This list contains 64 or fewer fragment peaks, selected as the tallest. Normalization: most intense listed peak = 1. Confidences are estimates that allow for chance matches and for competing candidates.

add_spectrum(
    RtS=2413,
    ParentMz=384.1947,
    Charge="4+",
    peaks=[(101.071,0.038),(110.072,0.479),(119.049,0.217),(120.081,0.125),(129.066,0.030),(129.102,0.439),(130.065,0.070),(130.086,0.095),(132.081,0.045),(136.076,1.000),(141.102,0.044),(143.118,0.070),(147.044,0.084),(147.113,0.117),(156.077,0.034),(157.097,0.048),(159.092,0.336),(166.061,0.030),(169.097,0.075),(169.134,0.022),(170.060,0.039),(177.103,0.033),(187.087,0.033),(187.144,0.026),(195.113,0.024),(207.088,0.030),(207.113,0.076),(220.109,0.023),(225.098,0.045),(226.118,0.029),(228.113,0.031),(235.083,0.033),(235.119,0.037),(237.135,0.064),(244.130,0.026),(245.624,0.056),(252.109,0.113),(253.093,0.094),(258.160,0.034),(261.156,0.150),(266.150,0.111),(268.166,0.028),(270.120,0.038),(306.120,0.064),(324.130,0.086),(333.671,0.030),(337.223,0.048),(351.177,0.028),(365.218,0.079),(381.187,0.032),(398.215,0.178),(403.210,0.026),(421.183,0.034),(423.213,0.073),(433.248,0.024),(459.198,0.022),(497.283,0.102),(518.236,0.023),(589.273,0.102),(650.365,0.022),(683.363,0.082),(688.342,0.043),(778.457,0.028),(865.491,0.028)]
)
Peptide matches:
1) YADHPPAVWVHNK [0.90]
Molecular formula: C72H100N20O18 | Theoretical neutral mass: 1532.7524 Da | Precursor error: -1.8 ppm | Backbone bonds with an ion: 5 of 12 | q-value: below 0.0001 | Source protein: Oxidoreductase NAD-binding domain-containing protein 1 (Oxnad1, Q8VE38) | Protein positions: 131-143 | Neutral mass: 1532.750 Da | Order not fixed by the main ion series: Y1-V8
Labelled peaks:
  110.07 immonium H
  129.10 y1-H2O
  130.09 y1-NH3
  136.08 immonium Y
  141.10 int. PA-CO
  147.11 y1
  159.09 immonium W
  169.10 int. PA
  195.11 int. PP
  207.11 a2
  225.10 int. DH-CO
  235.12 int. HP
  237.14 int. VH
  244.13 y2-NH3
  252.11 int. HN
  253.09 int. DH
  261.16 y2
  266.15 int. PPA
  268.17 int. PAV
  324.13 int. ADH
  333.67 y5-NH3(2+)
  351.18 int. VHN
  365.22 int. PPAV
  381.19 y3-NH3
  398.22 y3
  403.21 int. HPPA
  421.18 int. ADHP
  423.21 int. WVH
  497.28 y4
  650.37 int. PPAVWV
  683.36 y5

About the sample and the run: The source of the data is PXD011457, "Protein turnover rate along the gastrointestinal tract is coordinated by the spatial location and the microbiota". This sample is of Mus musculus origin. Experimental condition: fraction: SAX fraction pH 11. The peptides result from digestion with trypsin. Fragmentation method: HCD.